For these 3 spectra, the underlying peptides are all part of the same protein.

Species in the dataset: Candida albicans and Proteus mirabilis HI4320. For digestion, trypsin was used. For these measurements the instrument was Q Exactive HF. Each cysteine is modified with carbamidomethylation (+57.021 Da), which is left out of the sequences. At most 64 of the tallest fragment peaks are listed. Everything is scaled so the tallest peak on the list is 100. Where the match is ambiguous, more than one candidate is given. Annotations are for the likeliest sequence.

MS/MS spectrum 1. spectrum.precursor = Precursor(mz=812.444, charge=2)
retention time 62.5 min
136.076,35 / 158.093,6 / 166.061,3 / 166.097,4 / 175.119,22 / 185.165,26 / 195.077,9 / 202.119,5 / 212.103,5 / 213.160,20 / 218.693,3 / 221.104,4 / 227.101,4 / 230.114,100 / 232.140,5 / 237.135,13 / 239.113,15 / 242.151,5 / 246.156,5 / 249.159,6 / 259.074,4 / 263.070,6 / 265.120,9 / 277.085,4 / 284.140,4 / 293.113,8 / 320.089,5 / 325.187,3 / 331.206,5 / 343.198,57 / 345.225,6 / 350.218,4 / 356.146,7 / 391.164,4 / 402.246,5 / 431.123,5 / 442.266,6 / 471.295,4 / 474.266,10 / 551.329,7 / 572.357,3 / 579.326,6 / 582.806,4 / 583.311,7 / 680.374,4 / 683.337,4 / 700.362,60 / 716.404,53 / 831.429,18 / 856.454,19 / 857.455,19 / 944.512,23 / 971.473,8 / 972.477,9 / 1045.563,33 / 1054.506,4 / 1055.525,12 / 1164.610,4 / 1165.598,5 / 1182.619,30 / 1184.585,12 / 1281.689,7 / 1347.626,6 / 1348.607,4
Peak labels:
mz,ion
175.119,y1
232.140,y2
331.206,y3
402.246,y4
572.357,y6
716.404,y8
831.429,y9
944.512,y10
1045.563,y11
1182.619,y12
1281.689,y13
230.114,b2
343.198,b3
442.266,b4
579.326,b5
680.374,b6
158.093,y1-NH3
1164.610,y12-H2O
1165.598,y12-NH3
582.806,y12-H2O 2+
212.103,b2-H2O
325.187,b3-H2O
202.119,a2
551.329,a5
185.165,internal-LV-CO
213.160,internal-LV
221.104,internal-HT-H2O
237.135,internal-VH
239.113,internal-HT
242.151,internal-QL
350.218,internal-LVH
Call: TQLVHTLN[Deamidated]GSGLAVGR
Match confidence: 99%

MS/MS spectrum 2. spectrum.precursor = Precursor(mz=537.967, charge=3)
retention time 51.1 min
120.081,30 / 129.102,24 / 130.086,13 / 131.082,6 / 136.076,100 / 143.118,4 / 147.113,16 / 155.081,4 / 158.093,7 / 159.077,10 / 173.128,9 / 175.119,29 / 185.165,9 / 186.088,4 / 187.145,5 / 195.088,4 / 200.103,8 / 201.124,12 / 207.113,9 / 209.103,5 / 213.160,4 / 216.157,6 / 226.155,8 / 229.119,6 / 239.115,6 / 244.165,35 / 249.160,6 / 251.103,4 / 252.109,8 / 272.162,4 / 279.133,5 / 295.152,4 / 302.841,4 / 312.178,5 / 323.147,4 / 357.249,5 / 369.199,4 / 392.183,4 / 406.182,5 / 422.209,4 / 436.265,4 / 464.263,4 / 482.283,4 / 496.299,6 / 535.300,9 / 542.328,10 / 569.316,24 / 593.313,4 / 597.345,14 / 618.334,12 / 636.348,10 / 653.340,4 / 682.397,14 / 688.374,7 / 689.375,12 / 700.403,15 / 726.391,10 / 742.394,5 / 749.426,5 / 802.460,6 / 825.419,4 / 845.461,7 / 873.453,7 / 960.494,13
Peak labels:
mz,ion
147.113,y1
244.165,y2
357.249,y3
542.328,y5
700.403,y7
213.160,b2
464.263,b4
535.300,b5
636.348,b6
749.426,b7
129.102,y1-H2O
130.086,y1-NH3
226.155,y2-H2O
682.397,y7-H2O
845.461,y8-H2O
618.334,b6-H2O
185.165,a2
436.265,a4
131.082,internal-GT-CO
158.093,internal-GQ-CO
159.077,internal-GT
186.088,internal-GQ
209.103,internal-HA
252.109,internal-NH
323.147,internal-NHA
136.076,imm(Y)
Call: LVNHATLYGTGQLPK
Match confidence: 99%

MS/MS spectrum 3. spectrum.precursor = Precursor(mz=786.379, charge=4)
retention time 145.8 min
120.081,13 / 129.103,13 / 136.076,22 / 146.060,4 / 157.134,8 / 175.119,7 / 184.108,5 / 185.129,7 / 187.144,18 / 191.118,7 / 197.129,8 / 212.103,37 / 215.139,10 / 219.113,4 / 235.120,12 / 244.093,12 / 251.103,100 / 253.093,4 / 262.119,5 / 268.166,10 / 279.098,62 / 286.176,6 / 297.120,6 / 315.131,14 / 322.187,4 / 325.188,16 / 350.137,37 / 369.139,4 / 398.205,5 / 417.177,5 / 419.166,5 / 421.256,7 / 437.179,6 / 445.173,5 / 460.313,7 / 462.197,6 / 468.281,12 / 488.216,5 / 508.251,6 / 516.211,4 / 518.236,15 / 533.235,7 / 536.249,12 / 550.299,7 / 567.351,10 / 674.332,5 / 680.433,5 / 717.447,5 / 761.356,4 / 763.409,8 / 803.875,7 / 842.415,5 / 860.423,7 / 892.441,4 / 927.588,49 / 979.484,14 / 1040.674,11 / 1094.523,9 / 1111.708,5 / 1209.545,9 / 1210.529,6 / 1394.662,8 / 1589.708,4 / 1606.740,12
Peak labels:
mz,ion
175.119,y1
322.187,y2
421.256,y3
550.299,y4
325.188,y5 2+
763.409,y6
892.441,y7
979.484,y8
1094.523,y9
1209.545,y10
1394.662,y12
1606.740,y14
803.875,y14 2+
536.249,y14 3+
860.423,y23 3+
279.098,b2
350.137,b3
1589.708,y14-NH3
251.103,a2
157.134,internal-AL-CO
184.108,internal-PN-CO
185.129,internal-AL
187.144,internal-LT-CO
197.129,internal-VP
212.103,internal-PN
215.139,internal-LT
235.120,internal-PH
244.093,internal-EN
253.093,internal-HD
268.166,internal-ALT-H2O
286.176,internal-ALT
398.205,internal-PN[Deamidated]GK
437.179,internal-PHDS
674.332,internal-PNLPHD
120.081,imm(F)
136.076,imm(Y)
Call: DYALTLPNLPHDSVPN[Deamidated]GKDDSENVEVFR
Match confidence: 95%

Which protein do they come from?
Serine--tRNA ligase (serS, B4EV93, Proteus mirabilis).

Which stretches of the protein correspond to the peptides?
DYALTLPNLPHDSVPNGKDDSENVEVFR (98-125), LVNHATLYGTGQLPK (198-212), TQLVHTLNGSGLAVGR (381-396).

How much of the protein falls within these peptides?
Residues covered: 59; residues in the protein: 429; coverage: 14%.